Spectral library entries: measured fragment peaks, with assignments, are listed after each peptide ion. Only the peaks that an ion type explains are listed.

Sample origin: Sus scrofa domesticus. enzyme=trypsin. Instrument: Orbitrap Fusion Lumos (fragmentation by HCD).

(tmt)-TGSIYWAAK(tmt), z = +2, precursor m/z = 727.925
159.091(7) <immonium W>;
230.170(100) <intact tag>;
303.222(9) <a1+>;
331.217(12) <b1+>;
376.276(37) <y1+>;
388.239(11) <b2+>;
447.276(16) <a3+>;
447.313(29) <y2+>;
475.271(49) <b3+>;
518.350(29) <y3+>;
560.360(29) <a4+>;
588.355(44) <b4+>;
704.429(25) <y4+>;
723.423(15) <a5+>;
751.418(48) <b5+>;
867.492(18) <y5+>;
909.501(17) <a6+>;
937.497(21) <b6+>;
1008.534(15) <b7+>
How sure: 99%